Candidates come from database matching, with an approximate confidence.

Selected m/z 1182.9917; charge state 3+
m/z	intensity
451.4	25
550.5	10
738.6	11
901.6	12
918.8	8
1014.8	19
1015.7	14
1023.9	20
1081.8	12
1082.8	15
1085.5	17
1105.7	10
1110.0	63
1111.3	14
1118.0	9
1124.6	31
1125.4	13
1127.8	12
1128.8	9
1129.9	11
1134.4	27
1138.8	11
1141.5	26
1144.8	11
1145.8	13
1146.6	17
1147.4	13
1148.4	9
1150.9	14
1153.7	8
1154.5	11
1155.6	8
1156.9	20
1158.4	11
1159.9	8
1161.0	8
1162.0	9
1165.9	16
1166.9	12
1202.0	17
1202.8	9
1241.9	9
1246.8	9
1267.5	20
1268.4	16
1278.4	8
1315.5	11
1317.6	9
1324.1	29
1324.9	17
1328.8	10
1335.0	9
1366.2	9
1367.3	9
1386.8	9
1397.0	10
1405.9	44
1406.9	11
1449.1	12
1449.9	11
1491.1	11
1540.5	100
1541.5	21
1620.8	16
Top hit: [+304.2071]-SEAVGMSNQTDLLALGTAVGSILLYSTVK[+304.2071], probability 0.90
Modified residues: a TMTpro tag on the N-terminus and a TMTpro tag on K29 | Monoisotopic mass: 3545.9512 Da | Matched intensity: 15% | Species: Homo sapiens | Stretches of unproven order: S1-M6, S7-I22, V28-K29
Annotation: y1 or y5++ 451.4, y2 550.5, y4 738.6, y5 901.6, y7 1127.8, y7 isotope 1128.8, b23++ 1267.5, b24++ 1324.1, y23++ 1335.0, b26++ 1449.1

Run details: Taxon: Homo sapiens. HEK293T cells were subjected to Torin1 treatment or withdrawal of single amino acids, and newly synthesized proteins were labelled with azidohomoalanine, enriched on streptavidin and quantified by TMTpro 16plex. Sample conditions: strain: HEK293T; material: cultured cells; extract: AHA-labelled newly synthesized proteins, streptavidin enrichment. The peptides come from proteins digested with trypsin. Instrument: Orbitrap Fusion Lumos, CID. Fragment tolerance: 0.5 m/z.